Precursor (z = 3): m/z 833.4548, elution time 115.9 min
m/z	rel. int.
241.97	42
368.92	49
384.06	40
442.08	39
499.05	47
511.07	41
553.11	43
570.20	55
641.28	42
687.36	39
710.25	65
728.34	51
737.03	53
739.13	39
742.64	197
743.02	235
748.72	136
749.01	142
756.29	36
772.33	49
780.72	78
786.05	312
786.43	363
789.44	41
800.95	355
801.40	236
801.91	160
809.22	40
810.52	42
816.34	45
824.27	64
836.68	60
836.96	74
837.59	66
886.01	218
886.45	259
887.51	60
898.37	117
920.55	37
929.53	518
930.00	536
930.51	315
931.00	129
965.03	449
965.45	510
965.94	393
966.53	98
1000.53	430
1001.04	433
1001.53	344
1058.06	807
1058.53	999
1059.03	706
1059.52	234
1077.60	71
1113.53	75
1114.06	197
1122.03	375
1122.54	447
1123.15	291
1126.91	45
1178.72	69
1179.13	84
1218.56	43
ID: AALQDAASVAGLLVTTEAMIAEKPK (very strong)
Molecular formula: C109H188N28O36S; Mass error: -1.4 ppm; Explained intensity: 37%; Bonds covered: 11 of 24; Neutral mass: 2497.343 Da; Order taken from the database: G11-V14, T15-A18, M19-K25
Assigned peaks:
- 384.06: b4+
- 499.05: b5+
- 570.20: b6+
- 641.28: b7+
- 710.25: b8-H2O+
- 728.34: b8+
- 748.72: y22+++
- 786.43: y23+++
- 800.95: y15++
- 816.34: y7+
- 836.68: y16++
- 886.45: y17++
- 898.37: b10+
- 920.55: y18-H2O++
- 930.00: y18++
- 965.45: y19++
- 1001.04: y20++
- 1058.53: y21++
- 1122.54: y22++
- 1179.13: y23++
- 1218.56: y11+

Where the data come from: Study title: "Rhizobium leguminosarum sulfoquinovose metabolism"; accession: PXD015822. The sample was taken from Rhizobium cf. leguminosarum. Sample conditions: material: whole cell lysate; treatment: sulfoquinovose. Proteins were digested with trypsin. The mass spectrometer used was LTQ Orbitrap Elite, with CID as the fragmentation method. Fragment tolerance: 0.5 m/z.